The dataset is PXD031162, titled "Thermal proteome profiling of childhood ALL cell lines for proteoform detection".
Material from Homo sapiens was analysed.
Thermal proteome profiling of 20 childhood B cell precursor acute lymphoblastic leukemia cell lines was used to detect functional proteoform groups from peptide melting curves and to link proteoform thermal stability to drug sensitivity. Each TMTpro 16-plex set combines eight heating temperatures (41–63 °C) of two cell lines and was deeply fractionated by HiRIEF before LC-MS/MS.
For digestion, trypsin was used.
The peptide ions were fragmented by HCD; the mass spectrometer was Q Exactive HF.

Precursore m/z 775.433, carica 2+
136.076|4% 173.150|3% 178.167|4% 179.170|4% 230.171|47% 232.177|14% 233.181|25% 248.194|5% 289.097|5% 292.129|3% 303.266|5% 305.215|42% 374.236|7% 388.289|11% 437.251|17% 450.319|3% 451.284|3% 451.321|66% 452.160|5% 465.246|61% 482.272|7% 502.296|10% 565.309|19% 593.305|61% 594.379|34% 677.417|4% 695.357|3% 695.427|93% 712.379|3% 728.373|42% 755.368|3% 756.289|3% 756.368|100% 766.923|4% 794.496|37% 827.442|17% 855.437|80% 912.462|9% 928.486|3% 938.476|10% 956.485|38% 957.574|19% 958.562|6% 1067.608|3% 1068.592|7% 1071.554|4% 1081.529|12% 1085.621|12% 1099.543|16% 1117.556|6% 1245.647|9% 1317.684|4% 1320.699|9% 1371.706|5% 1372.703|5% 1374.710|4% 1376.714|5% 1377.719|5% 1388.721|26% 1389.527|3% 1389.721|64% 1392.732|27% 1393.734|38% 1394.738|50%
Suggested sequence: (tmtpro)-C(cam)QYVTE(me)K(tmtpro)
Posterior probability: 90%
Theoretical neutral mass: 1548.8467 Da
Explained intensity: 63%
Bond coverage: 6 of 6
What each peak is: 451.321 is y1; 594.379 is y2; 695.427 is y3; 794.496 is y4; 1085.621 is y6; 465.246 is b1; 593.305 is b2; 756.368 is b3; 855.437 is b4; 956.485 is b5; 1099.543 is b6; 677.417 is y3-H2O; 1067.608 is y6-H2O; 1068.592 is y6-NH3; 938.476 is b5-H2O; 1081.529 is b6-H2O; 437.251 is a1; 565.309 is a2; 728.373 is a3; 827.442 is a4; 928.486 is a5; 1071.554 is a6; 766.923 is prec-NH3^2; 292.129 is QY internal; 136.076 is immonium Y; 305.215 is tag ion